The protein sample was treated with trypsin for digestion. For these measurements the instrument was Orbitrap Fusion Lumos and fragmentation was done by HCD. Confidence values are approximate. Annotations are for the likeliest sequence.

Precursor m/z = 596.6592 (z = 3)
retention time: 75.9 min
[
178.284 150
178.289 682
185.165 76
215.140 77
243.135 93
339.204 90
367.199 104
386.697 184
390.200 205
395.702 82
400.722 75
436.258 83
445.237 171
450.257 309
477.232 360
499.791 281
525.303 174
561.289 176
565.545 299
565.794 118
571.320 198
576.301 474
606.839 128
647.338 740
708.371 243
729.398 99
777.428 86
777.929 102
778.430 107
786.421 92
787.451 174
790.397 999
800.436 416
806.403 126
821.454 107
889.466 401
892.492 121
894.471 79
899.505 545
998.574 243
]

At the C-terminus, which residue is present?
Residue: lysine (K).

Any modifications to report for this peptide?
Yes. To report: methylation on E10.

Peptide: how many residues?
Its length is 16 residues.

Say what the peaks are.
* 390.200 = y3
* 477.232 = y4
* 576.301 = y5
* 647.338 = y6
* 790.397 = y7
* 395.702 = y7(2+)
* 889.466 = y8
* 445.237 = y8(2+)
* 729.398 = b6
* 800.436 = b7
* 400.722 = b7(2+)
* 899.505 = b8
* 450.257 = b8(2+)
* 998.574 = b9
* 499.791 = b9(2+)
* 571.320 = b10(2+)
* 606.839 = b11(2+)
* 386.697 = y7-H2O(2+)
* 215.140 = int EI-CO
* 243.135 = int EI

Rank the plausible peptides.
MNKEILAVVE(me)AVSNEK (90%)